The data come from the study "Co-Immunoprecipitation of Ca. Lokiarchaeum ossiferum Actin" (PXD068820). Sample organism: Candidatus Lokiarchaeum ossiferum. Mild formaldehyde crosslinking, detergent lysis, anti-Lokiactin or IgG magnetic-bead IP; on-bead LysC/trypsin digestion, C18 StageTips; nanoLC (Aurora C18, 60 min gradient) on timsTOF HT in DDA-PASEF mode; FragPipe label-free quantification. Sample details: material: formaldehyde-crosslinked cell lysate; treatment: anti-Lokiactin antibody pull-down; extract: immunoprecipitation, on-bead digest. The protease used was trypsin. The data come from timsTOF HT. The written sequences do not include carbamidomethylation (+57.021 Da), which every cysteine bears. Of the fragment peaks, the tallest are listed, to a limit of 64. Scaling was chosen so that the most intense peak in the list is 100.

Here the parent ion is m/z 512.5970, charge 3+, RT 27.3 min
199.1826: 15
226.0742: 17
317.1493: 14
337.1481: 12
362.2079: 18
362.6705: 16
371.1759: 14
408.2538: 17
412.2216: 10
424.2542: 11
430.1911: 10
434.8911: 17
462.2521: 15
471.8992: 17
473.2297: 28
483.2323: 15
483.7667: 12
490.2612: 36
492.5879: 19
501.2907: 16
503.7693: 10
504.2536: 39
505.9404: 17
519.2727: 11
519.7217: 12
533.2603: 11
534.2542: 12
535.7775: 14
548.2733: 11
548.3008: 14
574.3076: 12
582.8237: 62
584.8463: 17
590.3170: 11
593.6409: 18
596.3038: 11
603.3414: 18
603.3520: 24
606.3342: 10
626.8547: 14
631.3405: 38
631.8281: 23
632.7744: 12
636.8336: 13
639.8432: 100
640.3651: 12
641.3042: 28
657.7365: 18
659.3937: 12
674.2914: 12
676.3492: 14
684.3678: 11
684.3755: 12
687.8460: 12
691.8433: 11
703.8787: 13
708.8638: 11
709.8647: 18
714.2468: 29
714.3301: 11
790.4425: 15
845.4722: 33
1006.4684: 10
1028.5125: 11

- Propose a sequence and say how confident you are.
  EQNYRLEIQSQK
Estimated probability: 99%

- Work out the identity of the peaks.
  y3: 362.21
y4-NH3: 473.23
y4: 490.26
y8²⁺: 501.29
y9-NH3²⁺: 574.31
y9²⁺: 582.82
y5: 603.34
y10²⁺: 639.84
b5-NH3: 674.29
y11²⁺: 703.88
y7: 845.47
b8-H2O: 1028.51

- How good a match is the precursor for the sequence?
  Theoretical m/z = 512.5986, thus error = -3.1 ppm.